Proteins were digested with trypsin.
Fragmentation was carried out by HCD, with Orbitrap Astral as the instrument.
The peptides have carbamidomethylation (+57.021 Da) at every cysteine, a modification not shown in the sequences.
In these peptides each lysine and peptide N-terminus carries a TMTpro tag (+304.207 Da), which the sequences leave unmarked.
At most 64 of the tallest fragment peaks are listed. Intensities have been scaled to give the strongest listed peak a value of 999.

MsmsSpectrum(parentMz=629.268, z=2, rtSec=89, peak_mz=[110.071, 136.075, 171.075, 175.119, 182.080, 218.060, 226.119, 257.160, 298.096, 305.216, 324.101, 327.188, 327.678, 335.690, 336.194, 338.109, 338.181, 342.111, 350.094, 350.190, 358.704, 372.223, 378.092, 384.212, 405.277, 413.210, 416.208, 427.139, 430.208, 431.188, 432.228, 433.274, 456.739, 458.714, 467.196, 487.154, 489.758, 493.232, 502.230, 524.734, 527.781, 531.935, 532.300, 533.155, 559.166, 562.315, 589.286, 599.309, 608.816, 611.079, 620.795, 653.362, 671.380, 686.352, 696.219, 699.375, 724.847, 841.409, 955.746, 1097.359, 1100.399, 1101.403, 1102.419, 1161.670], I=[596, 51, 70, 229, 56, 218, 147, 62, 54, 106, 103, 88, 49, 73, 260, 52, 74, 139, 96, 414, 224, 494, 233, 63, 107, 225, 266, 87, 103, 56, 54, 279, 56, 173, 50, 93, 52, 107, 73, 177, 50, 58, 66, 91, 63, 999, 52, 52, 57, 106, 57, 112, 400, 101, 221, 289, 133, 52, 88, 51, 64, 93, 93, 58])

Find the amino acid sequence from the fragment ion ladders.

Precursor record: m/z 629.268 | charge 2+ | neutral mass 1256.521 Da.

y ladder from the C-terminus, baseline water + proton = 19.018:
y1 182.080: +163.062 = Y
y2 342.111: +160.031 = C(+57.02)
y4 559.166: +217.055 = a gap that fits C(+57.02) + G (order open)
y5 696.219: +137.053 = H
Spacing between the final y ion and MH+: 561.31 = a gap that fits A + W, or C(+57.02) + P, or E + Q, after taking off the terminal +304.21 (order open)

With a proton (1.007) as the starting point, the b ladder from the N-terminus reads:
b1 433.274: +432.267 = Q with the terminal +304.21
b2 562.315: +129.041 = E
b3 699.375: +137.060 = H

Partial sequence: QEH[gap 217.055]CY.

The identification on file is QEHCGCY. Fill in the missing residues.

217.055: C(+57.02)G, 217.052 by calculation
Its calculated mass is 1256.524 Da, and the precursor gives 1256.521.

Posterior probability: 98%
Ions assigned: 182.080 y1; 342.111 y2; 559.166 y4; 696.219 y5; 433.274 b1; 562.315 b2; 699.375 b3; 430.208 b4^2; 458.714 b5^2; 324.101 y2-18; 841.409 b4-18; 405.277 a1; 671.380 a3; 378.092 int CGC; 427.139 int EHC; 110.071 imm. H; 136.075 imm. Y; 305.216 whole tag